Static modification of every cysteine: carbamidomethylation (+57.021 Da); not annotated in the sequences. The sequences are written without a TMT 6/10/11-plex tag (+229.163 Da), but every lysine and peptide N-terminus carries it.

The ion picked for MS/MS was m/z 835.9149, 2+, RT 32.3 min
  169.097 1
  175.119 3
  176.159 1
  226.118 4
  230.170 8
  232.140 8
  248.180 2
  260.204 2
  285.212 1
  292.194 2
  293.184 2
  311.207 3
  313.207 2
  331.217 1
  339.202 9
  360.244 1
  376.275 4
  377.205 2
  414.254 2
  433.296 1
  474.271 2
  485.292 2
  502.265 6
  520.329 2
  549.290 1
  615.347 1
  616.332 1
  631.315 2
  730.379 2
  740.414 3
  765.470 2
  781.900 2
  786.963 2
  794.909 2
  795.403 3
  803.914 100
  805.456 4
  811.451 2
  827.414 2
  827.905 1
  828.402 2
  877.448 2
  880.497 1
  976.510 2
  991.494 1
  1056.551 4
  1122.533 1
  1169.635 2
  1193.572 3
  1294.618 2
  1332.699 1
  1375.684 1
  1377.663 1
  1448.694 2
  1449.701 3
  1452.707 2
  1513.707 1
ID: M[+15.9949]TAMNFVGNVEGR
How sure: 0.90
Chemical formula: C67[13C]4H116N19[15N]O22S2 | Calculated monoisotopic mass: 1669.8119 Da | Precursor mass error: +2.0 ppm | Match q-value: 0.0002 | From protein: Phosphate acyltransferase (plsX, A0A6P1ZE44) | Protein's organism: Oceanidesulfovibrio marinus | Neutral mass: 1669.815 Da | Order not shown by the fragments: G8-E11
Fragment ions:
mz,ion
175.119,y1
230.170,tag ion
232.140,y2
377.205,b1
414.254,b2-CH4SO
485.292,b3-CH4SO
549.290,b3
616.332,b4-CH4SO
631.315,y6
730.379,y7
803.914,prec-CH4SO 2+
877.448,y8
976.510,b7-CH4SO
991.494,y9
1122.533,y10
1193.572,y11
1294.618,y12
1375.684,b11-CH4SO

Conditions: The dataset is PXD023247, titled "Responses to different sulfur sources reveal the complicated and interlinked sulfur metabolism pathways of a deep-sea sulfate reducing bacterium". Sampled organism(s): Oceanidesulfovibrio marinus. Recorded for this sample: run type: fraction series; strain: CS1; material: cells. The sample was digested using trypsin. Fragmentation by HCD; spectra measured on Q Exactive Plus.